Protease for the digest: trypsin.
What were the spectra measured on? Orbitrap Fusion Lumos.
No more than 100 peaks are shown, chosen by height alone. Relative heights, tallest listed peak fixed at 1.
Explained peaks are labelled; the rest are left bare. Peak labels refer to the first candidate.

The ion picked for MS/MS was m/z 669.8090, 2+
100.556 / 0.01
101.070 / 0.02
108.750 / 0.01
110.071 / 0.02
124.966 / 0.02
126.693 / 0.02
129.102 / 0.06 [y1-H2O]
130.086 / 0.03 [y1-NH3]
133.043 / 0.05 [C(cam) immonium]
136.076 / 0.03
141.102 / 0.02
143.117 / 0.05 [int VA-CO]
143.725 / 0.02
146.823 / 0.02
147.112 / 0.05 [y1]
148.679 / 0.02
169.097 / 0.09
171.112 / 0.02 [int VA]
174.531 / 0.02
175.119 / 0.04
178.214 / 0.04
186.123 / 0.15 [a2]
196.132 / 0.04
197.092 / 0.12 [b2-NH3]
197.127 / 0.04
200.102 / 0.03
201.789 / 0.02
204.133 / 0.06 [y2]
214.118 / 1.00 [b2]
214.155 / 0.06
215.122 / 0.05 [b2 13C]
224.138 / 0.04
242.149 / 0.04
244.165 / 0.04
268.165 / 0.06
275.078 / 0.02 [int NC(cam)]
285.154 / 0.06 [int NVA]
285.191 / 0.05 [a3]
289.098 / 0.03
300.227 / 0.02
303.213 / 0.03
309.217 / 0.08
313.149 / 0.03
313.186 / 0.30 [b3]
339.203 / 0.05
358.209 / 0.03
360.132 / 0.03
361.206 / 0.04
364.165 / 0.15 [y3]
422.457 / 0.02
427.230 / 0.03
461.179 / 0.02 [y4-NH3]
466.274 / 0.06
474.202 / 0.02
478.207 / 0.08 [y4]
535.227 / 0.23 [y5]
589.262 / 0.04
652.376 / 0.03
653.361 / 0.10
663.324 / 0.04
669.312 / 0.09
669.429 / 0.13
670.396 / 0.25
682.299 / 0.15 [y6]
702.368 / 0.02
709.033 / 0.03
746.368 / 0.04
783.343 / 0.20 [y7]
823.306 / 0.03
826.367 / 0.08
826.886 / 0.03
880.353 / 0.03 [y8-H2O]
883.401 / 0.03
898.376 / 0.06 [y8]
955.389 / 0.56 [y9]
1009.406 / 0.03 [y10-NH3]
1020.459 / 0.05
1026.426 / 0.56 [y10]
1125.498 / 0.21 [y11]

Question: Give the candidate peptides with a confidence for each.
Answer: VNVAGDTFGNC(cam)GK (very high)

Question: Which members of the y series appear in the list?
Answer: y1, y2, y3, y4, y5, y6, y7, y8, y9, y10 and y11.

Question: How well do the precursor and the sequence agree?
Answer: m/z calculated: 669.8090. Resulting error: 0.0 ppm.

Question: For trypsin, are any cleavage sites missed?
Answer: Count: 0.